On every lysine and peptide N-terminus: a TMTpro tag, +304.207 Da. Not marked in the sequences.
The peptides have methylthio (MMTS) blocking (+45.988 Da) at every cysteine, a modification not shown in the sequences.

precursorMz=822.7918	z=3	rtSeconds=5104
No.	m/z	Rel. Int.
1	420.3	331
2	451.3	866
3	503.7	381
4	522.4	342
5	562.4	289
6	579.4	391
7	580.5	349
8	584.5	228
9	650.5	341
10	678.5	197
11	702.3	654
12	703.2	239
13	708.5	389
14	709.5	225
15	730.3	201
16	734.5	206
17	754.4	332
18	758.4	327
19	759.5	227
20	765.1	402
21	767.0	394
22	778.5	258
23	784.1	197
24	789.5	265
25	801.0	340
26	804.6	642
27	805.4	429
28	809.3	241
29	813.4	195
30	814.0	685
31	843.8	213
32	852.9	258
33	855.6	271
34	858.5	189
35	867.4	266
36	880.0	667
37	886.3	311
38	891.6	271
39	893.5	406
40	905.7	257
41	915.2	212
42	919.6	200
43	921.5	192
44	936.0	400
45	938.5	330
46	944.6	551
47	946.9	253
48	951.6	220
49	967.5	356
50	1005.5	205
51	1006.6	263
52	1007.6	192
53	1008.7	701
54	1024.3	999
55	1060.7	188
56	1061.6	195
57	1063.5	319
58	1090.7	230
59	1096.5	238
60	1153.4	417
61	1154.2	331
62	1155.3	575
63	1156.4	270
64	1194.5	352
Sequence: DIRDLLEEDELLEQK
Confidence in the match: 0.99
Close rivals: none
Molecular formula: C95[13C]14H182N22[15N]4O37; Theoretical neutral mass: 2465.3510 Da; Mass error: +1.0 ppm; Backbone bonds with an ion: 8 of 14; From protein: Tyrosine-protein phosphatase non-receptor type 23 (PTPN23, Q9H3S7); Residues: 458-472; Precursor neutral mass: 2465.354 Da; Residues the ladder does not order: R3-D4, L5-D9
Fragment assignments: y1 451.3, y2 579.4, y3 708.5, y6 1063.5, y13(2+) 967.5, y14(2+) 1024.3, b1 420.3, b4 804.6, b9(2+) 702.3, b10(2+) 767.0, b12(2+) 880.0, b13(2+) 944.6, b14(2+) 1008.7, y2-NH3 562.4, y3 M+1 709.5, b4 M+1 805.4

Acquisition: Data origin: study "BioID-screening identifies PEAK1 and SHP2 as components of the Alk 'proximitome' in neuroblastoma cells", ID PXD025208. The sample was sourced from Homo sapiens. The study used BioID proximity labelling to identify proteins near the receptor tyrosine kinase ALK in neuroblastoma cells. Cells expressing inducible ALK-BirA* fusions were stimulated with ALKAL ligands with or without the ALK inhibitor lorlatinib. Biotinylated proteins were pulled down and quantified by TMT multiplexing. Sample details: strain: neuroblastoma cell line expressing inducible ALK-BirA*; material: cells; extract: streptavidin pull-down of biotinylated proteins. Peptides were produced with trypsin as the protease. Peptides were fragmented with CID and the spectra were recorded on Orbitrap Fusion Lumos. Fragment masses are of low resolution, good to about 0.5 m/z.